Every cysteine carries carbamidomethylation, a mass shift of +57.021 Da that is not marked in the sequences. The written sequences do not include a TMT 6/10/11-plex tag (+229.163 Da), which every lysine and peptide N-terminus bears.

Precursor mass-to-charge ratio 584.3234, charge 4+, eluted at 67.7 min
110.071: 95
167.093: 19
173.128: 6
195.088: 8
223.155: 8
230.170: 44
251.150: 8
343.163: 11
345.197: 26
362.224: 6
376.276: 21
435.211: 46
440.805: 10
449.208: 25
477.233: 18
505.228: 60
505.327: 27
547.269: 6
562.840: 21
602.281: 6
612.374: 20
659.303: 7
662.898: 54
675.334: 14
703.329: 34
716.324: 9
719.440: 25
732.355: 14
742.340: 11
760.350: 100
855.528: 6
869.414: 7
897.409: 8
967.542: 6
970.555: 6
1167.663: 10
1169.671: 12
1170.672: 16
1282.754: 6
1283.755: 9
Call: DCPTGHLTVDEFKK (0.99)
Share of listed intensity explained: 81% | Bond coverage: 12 of 13 | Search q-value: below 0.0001 | Protein's organism: Mus musculus | Precursor neutral mass: 2333.264 Da | Stretches of unproven order: F12-K13
Fragment ions: imm H 110.071, internal GH-CO 167.093, internal GH 195.088, internal HL-CO 223.155, tag ion 230.170, internal HL 251.150, b(1) 345.197, y(1) 376.276, y(3) 2+ 440.805, b(6) 2+ 449.208, a(2) 477.233, b(2) 505.228, y(4) 2+ 505.327, b(8)-H2O 2+ 547.269, y(5) 2+ 562.840, b(3) 602.281, y(6) 2+ 612.374, y(7) 2+ 662.898, a(4) 675.334, b(4) 703.329, y(8) 2+ 719.440, a(5) 732.355, b(5)-H2O 742.340, b(5) 760.350, a(6) 869.414, b(6) 897.409

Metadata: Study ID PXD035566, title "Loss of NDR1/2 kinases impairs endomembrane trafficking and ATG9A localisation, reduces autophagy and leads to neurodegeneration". Material from Mus musculus was analysed. Protease for the digest: trypsin. The instrument was Orbitrap Eclipse, and the fragmentation method was HCD.